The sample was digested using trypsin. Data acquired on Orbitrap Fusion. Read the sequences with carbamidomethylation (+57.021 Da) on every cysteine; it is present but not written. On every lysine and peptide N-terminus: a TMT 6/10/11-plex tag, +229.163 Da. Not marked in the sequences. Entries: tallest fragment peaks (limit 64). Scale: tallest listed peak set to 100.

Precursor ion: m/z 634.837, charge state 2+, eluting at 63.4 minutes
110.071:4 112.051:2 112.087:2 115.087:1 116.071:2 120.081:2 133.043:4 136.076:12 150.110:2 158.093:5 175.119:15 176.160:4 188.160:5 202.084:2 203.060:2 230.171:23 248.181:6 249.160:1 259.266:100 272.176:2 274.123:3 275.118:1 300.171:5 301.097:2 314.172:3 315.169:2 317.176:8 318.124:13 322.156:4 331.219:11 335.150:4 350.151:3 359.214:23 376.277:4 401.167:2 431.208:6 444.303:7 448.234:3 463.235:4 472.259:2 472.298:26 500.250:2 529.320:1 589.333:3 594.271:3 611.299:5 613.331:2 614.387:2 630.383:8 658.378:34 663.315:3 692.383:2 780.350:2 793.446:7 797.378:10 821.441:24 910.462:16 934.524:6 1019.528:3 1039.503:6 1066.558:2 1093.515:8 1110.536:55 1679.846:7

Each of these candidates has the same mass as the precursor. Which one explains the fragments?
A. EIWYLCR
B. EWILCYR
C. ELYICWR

A fits best. Matching the b and y ions to the spectrum gives 11 for A, 5 for B and 5 for C.

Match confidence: near certain
Annotated peaks: imm(R-NH3) (112.09); imm(C(cam)) (133.04); imm(Y) (136.08); y(1)-NH3 (158.09); y(1) (175.12); intact tag (230.17); int. IW-CO (272.18); int. LC (274.12); int. IW (300.17); y(2)-NH3 (318.12); int. WY-CO (322.16); a(1) (331.22); y(2) (335.15); int. WY (350.15); b(1) (359.21); y(3)-NH3 (431.21); a(2) (444.30); y(3) (448.23); int. IWY (463.24); b(2) (472.30); y(4)-NH3 (594.27); y(4) (611.30); a(3) (630.38); b(3) (658.38); y(5)-NH3 (780.35); a(4) (793.45); y(5) (797.38); b(4) (821.44); y(6) (910.46); b(5) (934.52)